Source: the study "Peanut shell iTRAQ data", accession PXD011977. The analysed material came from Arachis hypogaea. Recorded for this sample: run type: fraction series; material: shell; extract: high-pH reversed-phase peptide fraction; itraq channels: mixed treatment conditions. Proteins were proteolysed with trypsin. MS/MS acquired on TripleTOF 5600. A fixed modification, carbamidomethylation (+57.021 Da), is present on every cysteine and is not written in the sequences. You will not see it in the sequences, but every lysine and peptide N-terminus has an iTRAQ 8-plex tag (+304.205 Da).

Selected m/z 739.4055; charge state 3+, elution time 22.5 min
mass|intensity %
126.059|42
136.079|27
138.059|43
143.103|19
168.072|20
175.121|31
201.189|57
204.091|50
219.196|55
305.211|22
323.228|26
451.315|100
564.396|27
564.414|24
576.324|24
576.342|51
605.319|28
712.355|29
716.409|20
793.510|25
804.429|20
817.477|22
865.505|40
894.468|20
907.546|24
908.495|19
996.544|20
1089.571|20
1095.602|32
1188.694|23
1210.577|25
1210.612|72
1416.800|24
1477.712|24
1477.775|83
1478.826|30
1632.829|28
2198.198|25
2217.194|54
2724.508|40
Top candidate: RDGLFMADVNTQLK - 99%
Modifications: only the fixed ones | Calculated monoisotopic mass: 2215.2244 Da | Matched intensity: 28% | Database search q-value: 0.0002 | Source protein: Mitochondrial outer membrane protein porin (Ahy_A10g047731, A0A445B3G3) | Organism: Arachis hypogaea | Observed mass: 2215.195 Da | Residues whose order the peaks leave open: R1-D2, G3-A7, T11-Q12
Identified fragments:
* 451.315 = y1
* 564.396 = y2
* 793.510 = y4
* 907.546 = y5
* 576.342 = b2
* 1095.602 = b7
* 1210.612 = b8
* 712.355 = b10^2
* 305.211 = whole tag